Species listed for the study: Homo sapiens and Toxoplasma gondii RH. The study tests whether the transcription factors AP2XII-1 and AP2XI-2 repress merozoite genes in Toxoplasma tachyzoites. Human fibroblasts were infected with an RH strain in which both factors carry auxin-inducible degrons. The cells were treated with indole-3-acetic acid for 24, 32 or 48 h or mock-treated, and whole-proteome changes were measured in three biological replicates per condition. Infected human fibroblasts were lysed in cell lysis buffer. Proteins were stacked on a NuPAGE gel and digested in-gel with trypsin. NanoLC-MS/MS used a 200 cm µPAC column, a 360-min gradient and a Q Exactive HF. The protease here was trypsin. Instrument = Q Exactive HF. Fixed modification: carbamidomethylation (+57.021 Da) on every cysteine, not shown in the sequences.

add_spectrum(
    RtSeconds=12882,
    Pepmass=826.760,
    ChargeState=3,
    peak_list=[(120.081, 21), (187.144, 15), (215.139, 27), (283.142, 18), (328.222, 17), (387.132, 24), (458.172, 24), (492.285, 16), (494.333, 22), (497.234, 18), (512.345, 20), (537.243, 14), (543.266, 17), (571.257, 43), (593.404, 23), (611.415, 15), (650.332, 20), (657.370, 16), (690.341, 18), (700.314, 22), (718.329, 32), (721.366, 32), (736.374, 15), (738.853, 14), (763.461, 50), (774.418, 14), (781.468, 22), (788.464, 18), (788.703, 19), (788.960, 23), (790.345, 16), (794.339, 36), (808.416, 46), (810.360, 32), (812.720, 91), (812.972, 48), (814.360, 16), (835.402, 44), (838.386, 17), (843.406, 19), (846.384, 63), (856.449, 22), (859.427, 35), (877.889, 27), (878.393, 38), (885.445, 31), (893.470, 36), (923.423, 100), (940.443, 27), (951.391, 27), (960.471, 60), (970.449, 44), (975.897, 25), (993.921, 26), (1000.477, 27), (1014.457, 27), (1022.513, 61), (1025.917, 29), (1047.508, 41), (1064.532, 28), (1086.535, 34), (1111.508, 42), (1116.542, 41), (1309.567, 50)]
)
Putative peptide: TIILAVIPANVDM[+15.9949]STSDALQM[+15.9949]SR - probable
Mods: oxidation on M13 and oxidation on M21
Elemental formula: C104H180N28O37S2
Theoretical neutral mass: 2477.2506 Da
Matched intensity: 31%
Cleavages seen: 10 of 22
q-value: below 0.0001
Protein match: Dynamin-like protein, putative (BN1205_058930, B9Q341)
Location: 207-229
Assigned peaks: 537.243 = y4 | 650.332 = y5 +L | 721.366 = y6 +A | 923.423 = y8 +SD | 1111.508 = y10 +ST | 877.889 = y16^2 | 215.139 = b2 +TI | 328.222 = b3 +I | 512.345 = b5 +LA | 611.415 = b6 +V | 657.370 = y6-CH4SO | 859.427 = y8-CH4SO | 960.471 = y9-CH4SO | 1047.508 = y10-CH4SO | 1309.567 = y12-CH4SO | 494.333 = b5-H2O | 593.404 = b6-H2O | 187.144 = a2 | 878.393 = y16^2+i